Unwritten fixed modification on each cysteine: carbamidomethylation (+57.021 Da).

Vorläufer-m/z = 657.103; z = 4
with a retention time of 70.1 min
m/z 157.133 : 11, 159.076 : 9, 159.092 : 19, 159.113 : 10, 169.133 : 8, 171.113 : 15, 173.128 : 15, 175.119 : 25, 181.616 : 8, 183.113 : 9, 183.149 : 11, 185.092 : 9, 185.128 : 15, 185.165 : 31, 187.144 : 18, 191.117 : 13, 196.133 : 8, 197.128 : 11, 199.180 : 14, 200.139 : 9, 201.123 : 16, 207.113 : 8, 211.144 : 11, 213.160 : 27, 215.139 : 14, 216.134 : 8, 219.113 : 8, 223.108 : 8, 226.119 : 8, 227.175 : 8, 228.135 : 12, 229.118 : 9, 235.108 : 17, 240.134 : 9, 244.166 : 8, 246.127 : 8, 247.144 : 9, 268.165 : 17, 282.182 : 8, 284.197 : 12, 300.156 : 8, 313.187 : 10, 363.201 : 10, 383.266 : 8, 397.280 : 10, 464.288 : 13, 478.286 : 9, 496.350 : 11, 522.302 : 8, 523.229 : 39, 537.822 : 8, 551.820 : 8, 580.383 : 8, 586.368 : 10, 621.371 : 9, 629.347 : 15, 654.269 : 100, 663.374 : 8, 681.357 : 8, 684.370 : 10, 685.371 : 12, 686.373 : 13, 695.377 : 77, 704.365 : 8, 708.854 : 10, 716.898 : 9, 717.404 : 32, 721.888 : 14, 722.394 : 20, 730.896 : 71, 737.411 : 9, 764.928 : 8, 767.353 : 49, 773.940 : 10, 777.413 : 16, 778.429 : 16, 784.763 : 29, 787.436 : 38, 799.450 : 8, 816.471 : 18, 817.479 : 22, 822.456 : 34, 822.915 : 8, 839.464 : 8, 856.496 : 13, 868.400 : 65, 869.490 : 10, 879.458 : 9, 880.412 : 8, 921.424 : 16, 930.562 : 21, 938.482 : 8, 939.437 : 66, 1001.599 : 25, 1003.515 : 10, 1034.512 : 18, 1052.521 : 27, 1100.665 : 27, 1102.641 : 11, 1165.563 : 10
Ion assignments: 157.133 = internal AI-CO | 173.128 = internal LS-CO | 175.119 = y1 | 183.113 = internal LS-H2O | 185.128 = internal AI | 187.144 = internal TI-CO | 191.117 = internal FA-CO | 197.128 = internal TI-H2O | 199.180 = internal IL-CO | 201.123 = internal LS | 215.139 = internal TI | 216.134 = internal SK | 219.113 = internal FA | 227.175 = internal IL | 247.144 = internal VF | 300.156 = internal DAI | 363.201 = y3 | 478.286 = b9(2+) | 523.229 = y4 | 551.820 = b10(2+) | 586.368 = b5 | 629.347 = b12-NH3(2+) | 654.269 = y5 | 686.373 = b13-H2O(2+) | 695.377 = b13(2+) | 721.888 = b14-H2O(2+) | 722.394 = b14-H2O(2+) iso1 | 730.896 = b14(2+) | 767.353 = y6 | 778.429 = b15-H2O(2+) | 787.436 = b15(2+) | 856.496 = b8 | 868.400 = y7 | 921.424 = y8-H2O | 939.437 = y8 | 1034.512 = y9-H2O | 1052.521 = y9 | 1102.641 = b10
Plausible peptides:
1) RLSKTVGNVFATDAILATIMCSTR, 0.99
PTMs: only the fixed ones | Calculated monoisotopic mass: 2624.3778 Da

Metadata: The biological material was derived from Drosophila melanogaster. The sample: material: ovary; genotype: transgenic Zucchini-TurboID; treatment: bait: Zucchini-TurboID; extract: streptavidin-enriched biotinylated peptides. Protein cleavage by trypsin. The instrument in this experiment was Orbitrap Eclipse; ions were fragmented by HCD.